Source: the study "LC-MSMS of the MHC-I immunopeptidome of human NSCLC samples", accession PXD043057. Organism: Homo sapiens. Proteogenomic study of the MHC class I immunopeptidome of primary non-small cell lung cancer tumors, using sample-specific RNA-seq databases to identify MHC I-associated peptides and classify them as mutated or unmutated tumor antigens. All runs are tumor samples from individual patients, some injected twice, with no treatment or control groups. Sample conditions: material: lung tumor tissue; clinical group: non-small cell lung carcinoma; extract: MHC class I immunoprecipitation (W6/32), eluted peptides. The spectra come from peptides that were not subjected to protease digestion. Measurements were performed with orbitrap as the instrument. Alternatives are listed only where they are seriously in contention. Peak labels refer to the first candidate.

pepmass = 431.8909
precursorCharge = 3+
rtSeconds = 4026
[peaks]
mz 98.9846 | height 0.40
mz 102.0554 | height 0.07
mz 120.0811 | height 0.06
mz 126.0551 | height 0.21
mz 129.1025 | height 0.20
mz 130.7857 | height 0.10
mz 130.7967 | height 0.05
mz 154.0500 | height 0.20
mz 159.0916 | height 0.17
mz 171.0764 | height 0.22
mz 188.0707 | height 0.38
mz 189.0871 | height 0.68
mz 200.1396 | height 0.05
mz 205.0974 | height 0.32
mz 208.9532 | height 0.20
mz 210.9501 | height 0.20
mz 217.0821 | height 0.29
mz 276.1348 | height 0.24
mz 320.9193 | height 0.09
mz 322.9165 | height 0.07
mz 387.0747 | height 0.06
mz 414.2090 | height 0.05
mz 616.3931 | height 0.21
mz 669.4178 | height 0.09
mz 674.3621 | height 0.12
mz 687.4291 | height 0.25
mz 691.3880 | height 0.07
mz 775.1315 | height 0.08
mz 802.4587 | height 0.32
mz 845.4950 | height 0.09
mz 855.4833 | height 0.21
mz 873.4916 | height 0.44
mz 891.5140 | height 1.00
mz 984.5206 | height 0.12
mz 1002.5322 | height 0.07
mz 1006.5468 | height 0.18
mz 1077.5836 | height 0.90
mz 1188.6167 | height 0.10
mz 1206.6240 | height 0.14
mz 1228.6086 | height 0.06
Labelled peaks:
* 205.0974 = y1
* 276.1348 = y2
* 891.5140 = y7
* 1006.5468 = y8
* 1077.5836 = y9
* 1206.6240 = y10
* 217.0821 = b2
* 1188.6167 = y10-H2O
* 189.0871 = a2
* 200.1396 = internal KA
* 414.2090 = internal ADAR
* 102.0554 = imm. E
* 120.0811 = imm. F
* 159.0916 = imm. W
Sequences that fit:
1) SEADARIFKAW, probability 99%
Modifications: none; Explained intensity: 48%; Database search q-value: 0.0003; Organism: Homo sapiens; Precursor neutral mass: 1292.651 Da; Order not shown by the fragments: A5-K9